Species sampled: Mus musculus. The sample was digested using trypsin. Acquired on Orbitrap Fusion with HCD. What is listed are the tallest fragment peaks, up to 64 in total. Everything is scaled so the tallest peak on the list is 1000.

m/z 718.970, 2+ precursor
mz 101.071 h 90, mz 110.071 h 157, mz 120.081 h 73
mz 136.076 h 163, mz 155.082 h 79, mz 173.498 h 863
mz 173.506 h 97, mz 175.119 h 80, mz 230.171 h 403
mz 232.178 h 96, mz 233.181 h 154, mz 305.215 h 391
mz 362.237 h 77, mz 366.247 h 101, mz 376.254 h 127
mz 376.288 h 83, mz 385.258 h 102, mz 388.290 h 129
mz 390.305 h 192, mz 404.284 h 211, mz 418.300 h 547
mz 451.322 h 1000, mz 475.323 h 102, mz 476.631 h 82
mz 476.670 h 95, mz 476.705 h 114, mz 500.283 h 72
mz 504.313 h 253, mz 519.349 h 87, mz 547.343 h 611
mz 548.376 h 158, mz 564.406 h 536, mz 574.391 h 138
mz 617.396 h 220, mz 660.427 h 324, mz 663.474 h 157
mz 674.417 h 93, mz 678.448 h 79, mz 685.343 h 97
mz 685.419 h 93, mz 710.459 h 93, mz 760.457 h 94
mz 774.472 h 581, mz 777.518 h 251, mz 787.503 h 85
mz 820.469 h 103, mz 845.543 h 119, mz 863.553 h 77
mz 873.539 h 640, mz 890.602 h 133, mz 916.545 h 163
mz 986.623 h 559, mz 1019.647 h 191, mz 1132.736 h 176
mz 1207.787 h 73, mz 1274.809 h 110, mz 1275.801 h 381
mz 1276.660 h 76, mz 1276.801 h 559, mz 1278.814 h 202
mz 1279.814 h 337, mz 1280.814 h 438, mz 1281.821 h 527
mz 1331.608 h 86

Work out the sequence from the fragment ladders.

The uncharged mass of the precursor at m/z 718.970 (2+) is 1435.925 Da.

y series, read from the C-terminus, starting from water plus a proton (19.018):
y1 451.322: +432.304 = K(+304.21)
y2 564.406: +113.084 = L/I
y3 663.474: +99.068 = V
y4 777.518: +114.044 = N
y5 890.602: +113.084 = L/I
y6 1019.647: +129.045 = E
From the end of the y ladder to the whole peptide (MH+): 417.29 = L/I with the terminal +304.21

b series (read from the N-terminus; start 1.007, a proton):
b1 418.300: +417.293 = L/I with the terminal +304.21
b2 547.343: +129.043 = E
b3 660.427: +113.084 = L/I
b4 774.472: +114.045 = N
b5 873.539: +99.067 = V
b6 986.623: +113.084 = L/I
Step from the final b ion to the whole peptide (MH+ - H2O): 432.30 = K(+304.21)

Assigned peptide [TMTpro]-LEINVLK[TMTpro], theoretical mass 1435.926 Da. The steps do not tell L from I, so the letters chosen there are not shown by the ladders.

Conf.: confident
Matched peaks: y1 = 451.322; b5 = 873.539; b2 = 547.343; b4 = 774.472; b6 = 986.623; b1 = 418.300; y2 = 564.406; cleaved tag = 305.215; b3 = 660.427; y4 = 777.518; a1 = 390.305; y6 = 1019.647; y3 = 663.474; y5 = 890.602; a5 = 845.543; precursor-NH3++ = 710.459; a2 = 519.349